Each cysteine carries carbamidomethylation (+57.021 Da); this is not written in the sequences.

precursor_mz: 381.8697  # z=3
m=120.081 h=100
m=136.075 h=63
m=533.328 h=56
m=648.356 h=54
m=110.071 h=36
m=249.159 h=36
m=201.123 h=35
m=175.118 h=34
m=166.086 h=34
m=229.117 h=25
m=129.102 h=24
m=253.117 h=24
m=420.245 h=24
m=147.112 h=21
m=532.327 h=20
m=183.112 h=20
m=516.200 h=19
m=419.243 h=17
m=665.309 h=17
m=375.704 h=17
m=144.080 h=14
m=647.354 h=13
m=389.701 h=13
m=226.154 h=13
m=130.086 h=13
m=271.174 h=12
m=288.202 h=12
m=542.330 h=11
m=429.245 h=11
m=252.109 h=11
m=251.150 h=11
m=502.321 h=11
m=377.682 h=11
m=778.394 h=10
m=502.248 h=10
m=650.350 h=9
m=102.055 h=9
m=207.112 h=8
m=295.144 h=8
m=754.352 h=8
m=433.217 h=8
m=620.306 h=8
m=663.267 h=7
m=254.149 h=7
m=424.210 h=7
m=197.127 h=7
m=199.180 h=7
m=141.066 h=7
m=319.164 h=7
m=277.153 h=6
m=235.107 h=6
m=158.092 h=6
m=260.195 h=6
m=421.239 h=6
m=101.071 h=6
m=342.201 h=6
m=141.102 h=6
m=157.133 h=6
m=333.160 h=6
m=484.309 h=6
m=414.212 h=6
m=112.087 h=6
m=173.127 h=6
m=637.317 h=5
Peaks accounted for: 166.086 = y1 +F | 253.117 = y2 +S | 754.352 = y6 | 377.682 = y6 2+ | 277.153 = b2 +IY | 778.394 = b6 | 389.701 = b6 2+ | 235.107 = y2-H2O | 249.159 = a2 | 414.212 = internal YLH | 502.248 = internal LHNH | 110.071 = immonium H | 120.081 = immonium F | 136.075 = immonium Y
Shortlist:
- IYLHNHLSF [favoured]

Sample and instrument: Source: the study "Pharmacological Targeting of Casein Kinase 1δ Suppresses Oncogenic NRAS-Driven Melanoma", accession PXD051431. Sample from Homo sapiens. The study asks how oncogenic NRAS Q61 mutants are stabilised in melanoma and identifies CK1δ and the deubiquitinase USP46 as regulators. Tandem affinity purification coupled to mass spectrometry was used to find interactors of FLAG-S-tagged NRAS Q61R and USP46, compared with an empty vector control, in melanoma cells. Conditions of this sample: material: cells; treatment: bait: FLAG-S-USP46; extract: tandem affinity purification (anti-FLAG then S-protein). Protease for the digest: trypsin. Instrument used: Q Exactive. Fragmentation used: HCD.